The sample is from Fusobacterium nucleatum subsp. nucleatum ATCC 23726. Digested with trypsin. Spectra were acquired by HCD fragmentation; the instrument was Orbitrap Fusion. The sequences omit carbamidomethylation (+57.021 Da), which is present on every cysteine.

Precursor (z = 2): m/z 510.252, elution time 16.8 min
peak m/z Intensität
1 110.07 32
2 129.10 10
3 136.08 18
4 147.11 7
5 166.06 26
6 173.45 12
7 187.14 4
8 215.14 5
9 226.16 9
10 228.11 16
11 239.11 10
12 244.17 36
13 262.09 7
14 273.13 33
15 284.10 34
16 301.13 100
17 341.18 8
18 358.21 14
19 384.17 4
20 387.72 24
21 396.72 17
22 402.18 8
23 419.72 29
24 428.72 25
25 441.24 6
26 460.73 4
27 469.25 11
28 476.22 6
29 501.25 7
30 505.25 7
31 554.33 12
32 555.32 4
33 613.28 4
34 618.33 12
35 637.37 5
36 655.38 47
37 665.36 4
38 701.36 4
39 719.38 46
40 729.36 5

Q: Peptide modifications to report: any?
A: Yes, the peptide has oxidation on M5.

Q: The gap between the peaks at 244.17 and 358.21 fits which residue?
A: Delta = 114.04; match: asparagine (N) (residue mass 114.04).

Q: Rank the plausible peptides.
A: YHTLM[+15.9949]NPK
Confidence in the match: 99%

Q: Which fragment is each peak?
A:
mz,ion
110.07,imm. H
129.10,y1-H2O
136.08,imm. Y
147.11,y1
187.14,TL-CO internal
215.14,TL internal
226.16,y2-H2O
239.11,HT internal
244.17,y2
262.09,M[+15.9949]N internal
273.13,a2
301.13,b2
341.18,y3-NH3
358.21,y3
384.17,b3-H2O
396.72,y7-CH4SO²⁺
402.18,b3
419.72,y7-H2O²⁺
428.72,y7²⁺
441.24,y4-CH4SO
476.22,TLM[+15.9949]N internal
501.25,prec-H2O²⁺
505.25,y4
554.33,y5-CH4SO
618.33,y5
655.38,y6-CH4SO
701.36,y6-H2O
719.38,y6

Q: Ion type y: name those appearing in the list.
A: y1, y2, y3, y4, y5, y6 and y7.

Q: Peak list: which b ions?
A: b2 and b3.

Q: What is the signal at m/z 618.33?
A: m/z 618.33 = y5; the last 5 residues (LMNPK), charge 1+.

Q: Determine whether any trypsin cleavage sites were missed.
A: None were missed.